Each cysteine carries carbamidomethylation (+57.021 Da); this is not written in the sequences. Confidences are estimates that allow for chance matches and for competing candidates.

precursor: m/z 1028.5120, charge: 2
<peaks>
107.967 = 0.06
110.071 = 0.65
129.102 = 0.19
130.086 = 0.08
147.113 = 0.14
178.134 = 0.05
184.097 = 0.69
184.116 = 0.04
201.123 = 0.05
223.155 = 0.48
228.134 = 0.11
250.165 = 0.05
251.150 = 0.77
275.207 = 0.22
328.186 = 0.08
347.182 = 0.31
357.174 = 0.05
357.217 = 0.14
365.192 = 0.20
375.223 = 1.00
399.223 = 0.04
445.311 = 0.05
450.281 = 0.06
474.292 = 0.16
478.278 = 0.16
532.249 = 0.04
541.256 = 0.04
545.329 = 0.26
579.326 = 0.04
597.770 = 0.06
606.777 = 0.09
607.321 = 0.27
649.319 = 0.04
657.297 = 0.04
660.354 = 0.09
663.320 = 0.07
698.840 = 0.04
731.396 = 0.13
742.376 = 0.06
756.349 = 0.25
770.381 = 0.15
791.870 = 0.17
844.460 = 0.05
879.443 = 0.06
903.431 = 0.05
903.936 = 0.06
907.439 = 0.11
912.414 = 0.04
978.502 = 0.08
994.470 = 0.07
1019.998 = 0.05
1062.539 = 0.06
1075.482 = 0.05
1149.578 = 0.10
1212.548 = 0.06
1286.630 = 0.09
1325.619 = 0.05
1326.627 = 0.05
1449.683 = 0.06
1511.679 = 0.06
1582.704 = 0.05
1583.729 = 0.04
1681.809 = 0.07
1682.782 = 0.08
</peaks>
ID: HLNLEYHSSMIADAVK[Succinyl]K
Estimated probability: 99%
Modified residues: succinylation on K16
Intensity explained: 80%
Bond coverage: 15 of 16
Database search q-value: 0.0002
Order not shown by the fragments: H1-L2
Annotation: {"y1+ +K": 147.113, "y2+ +K[Succinyl]": 375.223, "y3+ +V": 474.292, "y4+ +A": 545.329, "y5+ +D": 660.354, "y6+ +A": 731.396, "y9+ +SMI": 1062.539, "y10+ +S": 1149.578, "y11+ +H": 1286.630, "y12+ +Y": 1449.683, "y15++ +NLE": 903.431, "b2+ +HL": 251.150, "b3+ +N": 365.192, "b4+ +L": 478.278, "b5+ +E": 607.321, "b6+ +Y": 770.381, "b7+ +H": 907.439, "b8+ +S": 994.470, "b9++ +S": 541.256, "b10+ +M": 1212.548, "b10++": 606.777, "b11+ +I": 1325.619, "b11++": 663.320, "b12++ +A": 698.840, "b13+ +D": 1511.679, "b13++": 756.349, "b14+ +A": 1582.704, "b14++": 791.870, "b15+ +V": 1681.809, "y1-H2O+": 129.102, "y1-NH3+": 130.086, "b3-H2O+": 347.182, "b9-H2O++": 532.249, "b10-H2O++": 597.770, "a2+": 223.155, "a4+": 450.281, "a5+": 579.326, "a7+": 879.443, "precursor-NH3++": 1019.998, "int(LN)": 228.134, "int(VK[Succinyl])": 328.186, "int(NLE)": 357.174, "int(AVK[Succinyl])": 399.223, "H immonium": 110.071, "y15++ iso1": 903.936, "b11+ iso1": 1326.627}

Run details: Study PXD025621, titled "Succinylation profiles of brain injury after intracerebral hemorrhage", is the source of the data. The sample originates from Mus musculus. Brain tissue lysed in urea buffer with nicotinamide and trichostatin A, trypsin-digested, succinyllysine peptides enriched with antibody beads, C18 ZipTip desalting; EASY-nLC 1200 reverse-phase gradient, Q Exactive HF(-X) data-dependent HCD, label-free quantification. Experimental condition: strain: C57BL/6; material: brain tissue; treatment: sham (saline injection); time: 3 days after surgery; extract: succinyllysine-enriched peptides. The digesting enzyme was trypsin. Instrument: Q Exactive HF; fragmentation: HCD.